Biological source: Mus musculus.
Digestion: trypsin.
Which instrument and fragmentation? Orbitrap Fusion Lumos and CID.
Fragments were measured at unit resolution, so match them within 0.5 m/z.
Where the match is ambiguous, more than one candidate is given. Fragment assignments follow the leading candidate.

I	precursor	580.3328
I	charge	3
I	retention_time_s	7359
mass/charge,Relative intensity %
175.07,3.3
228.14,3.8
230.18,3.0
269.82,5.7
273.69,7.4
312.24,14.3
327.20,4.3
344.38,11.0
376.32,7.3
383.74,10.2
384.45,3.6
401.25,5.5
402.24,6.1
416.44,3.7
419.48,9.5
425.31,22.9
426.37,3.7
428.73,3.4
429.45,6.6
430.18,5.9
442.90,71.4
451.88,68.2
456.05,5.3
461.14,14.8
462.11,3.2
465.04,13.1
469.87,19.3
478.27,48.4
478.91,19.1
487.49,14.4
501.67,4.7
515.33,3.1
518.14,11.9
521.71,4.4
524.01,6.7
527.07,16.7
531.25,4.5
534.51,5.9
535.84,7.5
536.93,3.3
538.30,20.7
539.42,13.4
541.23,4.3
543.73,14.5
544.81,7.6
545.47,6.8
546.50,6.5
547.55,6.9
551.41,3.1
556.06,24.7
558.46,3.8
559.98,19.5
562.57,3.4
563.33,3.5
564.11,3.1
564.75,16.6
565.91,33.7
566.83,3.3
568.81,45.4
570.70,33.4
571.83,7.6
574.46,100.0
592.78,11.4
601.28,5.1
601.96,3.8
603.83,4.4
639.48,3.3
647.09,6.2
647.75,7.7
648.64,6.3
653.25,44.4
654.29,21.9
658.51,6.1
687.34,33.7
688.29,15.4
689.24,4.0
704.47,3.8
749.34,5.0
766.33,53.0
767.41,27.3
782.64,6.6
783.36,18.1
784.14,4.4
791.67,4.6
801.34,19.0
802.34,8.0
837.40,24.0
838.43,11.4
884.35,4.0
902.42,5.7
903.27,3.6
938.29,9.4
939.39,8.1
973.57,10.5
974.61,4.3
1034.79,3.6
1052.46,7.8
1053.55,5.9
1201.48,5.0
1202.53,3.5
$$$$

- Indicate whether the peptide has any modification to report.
  Yes. Modification entry: a TMT 6/10/11-plex tag on the N-terminus and carbamidomethylation on C2.

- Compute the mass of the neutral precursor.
  1737.977 Da, found by subtracting 1.00728 from the m/z and multiplying the difference by 3.

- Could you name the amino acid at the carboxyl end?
  R, that is, arginine.

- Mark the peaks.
  574.46 = parent-H2O+++ | 442.90 = b6-H2O++ | 451.88 = b6++ | 766.33 = y6 | 478.27 = b7-H2O++ | 653.25 = y5 | 687.34 = b4 | 767.41 = y6 M+1 | 837.40 = y7 | 425.31 = y3 | 654.29 = y5 M+1 | 538.30 = y4 | 469.87 = y8++ | 801.34 = b5 | 783.36 = b5-H2O or b12++ | 527.07 = y9++ | 688.29 = b4 M+1 | 461.14 = b2 | 543.73 = b8++ | 487.49 = b7++ | 312.24 = y2 | 838.43 = y7 M+1 | 592.78 = b9-H2O++ or b9-NH3++ | 973.57 = b7 | 383.74 = y6++ | 419.48 = y7++ | 802.34 = b5 M+1 | 1052.46 = y9 | 1053.55 = y9 M+1 | 902.42 = b6 | 601.28 = b9++ | 1201.48 = b9 | 974.61 = b7 M+1 | 884.35 = b6-H2O | 426.37 = y3 M+1 | 903.27 = b6 M+1 | 1202.53 = b9 M+1 | 175.07 = y1 | 462.11 = b2 M+1

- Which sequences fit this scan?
  1) (tmt)-AC(cam)ILNTALDLLHR (prob. 99%)

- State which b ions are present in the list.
  b2, b4, b5, b6, b7, b8 and b9.

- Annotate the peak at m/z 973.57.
  The peak at m/z 973.57 is the ion b7, which here means the first 7 residues (ACILNTA), charge 1+.

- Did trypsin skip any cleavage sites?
  No, none.

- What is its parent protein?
  Isochorismatase domain-containing protein 2A (Isoc2a, P85094), residues 113 to 125.